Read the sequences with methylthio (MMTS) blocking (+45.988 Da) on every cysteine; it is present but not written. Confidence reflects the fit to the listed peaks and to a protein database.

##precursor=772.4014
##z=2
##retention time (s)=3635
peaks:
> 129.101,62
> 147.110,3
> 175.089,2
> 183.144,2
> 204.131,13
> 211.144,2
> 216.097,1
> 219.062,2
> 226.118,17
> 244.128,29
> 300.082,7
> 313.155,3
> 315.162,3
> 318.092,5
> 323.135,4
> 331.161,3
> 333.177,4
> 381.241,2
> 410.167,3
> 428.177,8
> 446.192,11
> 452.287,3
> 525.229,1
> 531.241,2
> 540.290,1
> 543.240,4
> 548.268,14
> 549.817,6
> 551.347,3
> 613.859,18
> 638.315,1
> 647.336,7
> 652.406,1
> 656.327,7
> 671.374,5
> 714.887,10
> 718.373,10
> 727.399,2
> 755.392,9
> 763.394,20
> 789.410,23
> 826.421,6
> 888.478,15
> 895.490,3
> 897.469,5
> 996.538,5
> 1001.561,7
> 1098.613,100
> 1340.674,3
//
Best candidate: DSDKPIVAAVTNEGK
Confidence in the match: very strong
Modified residues: none; Monoisotopic mass: 1542.7890 Da; Bonds covered: 13 of 14; Protein match: protein disulfide-isomerase (HPBE_LOCUS18372, A0A183G8Y5); Protein positions: 265-279; Species: Heligmosomoides polygyrus; Measured neutral mass: 1542.788 Da; Order not shown by the fragments: T11-N12
Labelled peaks:
m/z 1098.61: y11
m/z 129.10: y1-H2O
m/z 244.13: DK internal
m/z 789.41: y8
m/z 763.39: prec-H2O^2
m/z 613.86: y12^2
m/z 888.48: y9
m/z 548.27: y5
m/z 204.13: y2
m/z 446.19: b4
m/z 718.37: y7
m/z 714.89: y14^2
m/z 755.39: b7
m/z 428.18: b4-H2O
m/z 1001.56: y10
m/z 647.34: y6
m/z 300.08: b3-H2O
m/z 656.33: b6
m/z 549.82: y11^2
m/z 826.42: b8
m/z 897.47: b9
m/z 318.09: b3
m/z 996.54: b10
m/z 671.37: y13^2
m/z 333.18: y3
m/z 543.24: b5
m/z 452.29: PIVAA internal
m/z 1340.67: b13
m/z 331.16: SDK internal
m/z 147.11: y1
m/z 315.16: y3-H2O
m/z 211.14: PI internal
m/z 727.40: a7
m/z 531.24: y5-NH3
m/z 540.29: b11-H2O^2
m/z 638.32: b6-H2O
m/z 216.10: TN internal
m/z 525.23: b5-H2O

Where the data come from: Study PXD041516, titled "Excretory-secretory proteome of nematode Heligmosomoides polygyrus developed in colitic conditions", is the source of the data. organism=Heligmosomoides polygyrus bakeri. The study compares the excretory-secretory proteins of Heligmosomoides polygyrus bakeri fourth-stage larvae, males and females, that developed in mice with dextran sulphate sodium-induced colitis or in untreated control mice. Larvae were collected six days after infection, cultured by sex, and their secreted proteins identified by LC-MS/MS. Digested with trypsin. The instrument used was LTQ Orbitrap Elite.